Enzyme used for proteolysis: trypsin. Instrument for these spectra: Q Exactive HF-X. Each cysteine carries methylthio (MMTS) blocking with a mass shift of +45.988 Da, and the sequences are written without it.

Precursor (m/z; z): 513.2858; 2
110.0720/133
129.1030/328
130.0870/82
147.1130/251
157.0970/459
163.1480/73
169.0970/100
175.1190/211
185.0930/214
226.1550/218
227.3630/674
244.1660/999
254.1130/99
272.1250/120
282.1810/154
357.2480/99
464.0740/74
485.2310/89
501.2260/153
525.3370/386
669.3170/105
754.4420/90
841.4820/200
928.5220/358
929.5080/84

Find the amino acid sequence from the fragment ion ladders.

Precursor (2+) at m/z 513.2858: neutral mass 1024.557 Da.

With water plus a proton (19.018) as the starting point, the y ladder from the C-terminus reads:
y1 147.1130: +128.0952 = K
y2 244.1660: +97.0530 = P
y3 357.2480: +113.0820 = L/I
y5 525.3370: +168.0890 = a gap that fits A + P (order open)
y7 754.4420: +229.1050 = a gap that fits Q + T (order open)
y8 841.4820: +87.0400 = S
y9 928.5220: +87.0400 = S
The whole peptide (MH+) lies 97.04 above the last y ion, matching P

b series from the N-terminal end, starting value H+ (1.007):
b2 185.0930: +184.0857 = a gap that fits P + S (order open)
b3 272.1250: +87.0320 = S
b5 501.2260: +229.1010 = a gap that fits Q + T (order open)
b7 669.3170: +168.0910 = a gap that fits A + P (order open)
Taking water and the last b ion from MH+ leaves 338.24 = a stretch of undetermined residues

The steps fix PSS[gap 229.1010][gap 168.0910]LPK, where a mass stands for residues that they leave open. Mass does not tell L from I, so L stands for either.

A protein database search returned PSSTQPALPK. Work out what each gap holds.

229.1010 = TQ (calculated 229.106)
168.0910 = PA (calculated 168.090)
Its calculated mass is 1024.555 Da, and the precursor gives 1024.557.

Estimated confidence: 99%
Identified fragments: 147.1130 y1 +K, 244.1660 y2 +P, 357.2480 y3 +L, 525.3370 y5 +PA, 754.4420 y7 +TQ, 841.4820 y8 +S, 928.5220 y9 +S, 185.0930 b2 +PS, 272.1250 b3 +S, 501.2260 b5 +TQ, 669.3170 b7 +PA, 129.1030 y1-H2O, 130.0870 y1-NH3, 226.1550 y2-H2O, 254.1130 b3-H2O, 157.0970 a2, 169.0970 internal PA, 282.1810 internal PAL